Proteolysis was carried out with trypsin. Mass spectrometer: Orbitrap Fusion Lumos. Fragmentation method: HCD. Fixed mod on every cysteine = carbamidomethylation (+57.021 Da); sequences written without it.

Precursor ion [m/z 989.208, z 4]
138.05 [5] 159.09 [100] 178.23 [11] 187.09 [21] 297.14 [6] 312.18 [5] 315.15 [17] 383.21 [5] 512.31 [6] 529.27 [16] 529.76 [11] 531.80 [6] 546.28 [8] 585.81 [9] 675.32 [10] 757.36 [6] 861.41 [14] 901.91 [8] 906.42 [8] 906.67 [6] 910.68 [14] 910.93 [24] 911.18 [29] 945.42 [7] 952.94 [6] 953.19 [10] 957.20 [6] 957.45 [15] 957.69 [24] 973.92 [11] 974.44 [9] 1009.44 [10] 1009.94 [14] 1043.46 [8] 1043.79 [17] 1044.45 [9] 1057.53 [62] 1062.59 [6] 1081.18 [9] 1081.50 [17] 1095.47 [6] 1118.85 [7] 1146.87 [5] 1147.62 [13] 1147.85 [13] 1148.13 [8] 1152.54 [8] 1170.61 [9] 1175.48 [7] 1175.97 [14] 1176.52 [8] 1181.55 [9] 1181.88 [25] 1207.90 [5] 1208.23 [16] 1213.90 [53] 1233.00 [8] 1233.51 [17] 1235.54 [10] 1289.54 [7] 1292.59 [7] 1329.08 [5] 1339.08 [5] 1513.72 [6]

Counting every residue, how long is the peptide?
It contains 36 residues.

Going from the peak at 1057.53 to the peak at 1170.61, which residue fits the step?
Measured gap 113.08 versus residue mass 113.08: a match to leucine or isoleucine (L/I).

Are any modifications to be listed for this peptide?
No modification to report.

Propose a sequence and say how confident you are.
GAWPSTLLSVQHVIDCGDAGSCEGGNDLPVWEYAHR, high

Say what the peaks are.
imm W at 159.09; y8 at 1057.53; y33^3+ at 1213.90; y33^4+ 13C2 at 911.18; y32^3+ 13C at 1181.88; y33^4+ 13C at 910.93; y34^4+ 13C2 at 957.69; y28^3+ 13C at 1043.79; b3 at 315.15; y22^2+ 13C at 1233.51; y8^2+ at 529.27; y34^4+ 13C at 957.45; y18^2+ 13C at 1009.94; y6 at 861.41; y33^4+ at 910.68; y17^2+ at 973.92; y18^2+ at 1009.44; y5 at 675.32; y32^3+ at 1181.55; y9 at 1170.61; y9^2+ at 585.81; y22^2+ at 1233.00; y31^3+ at 1152.54; y4 at 546.28; y15^2+ at 901.91; y28^3+ at 1043.46; y21^2+ at 1175.48; y23^2+ at 1289.54; y16^2+ at 945.42; y30^3+ at 1118.85; y34^4+ at 957.20; y13 at 1513.72; y20^2+ at 1095.47; internal PSTLL at 512.31; b3-H2O at 297.14; y13^2+ at 757.36; y2 at 312.18; y24^2+ at 1339.08; y3 at 383.21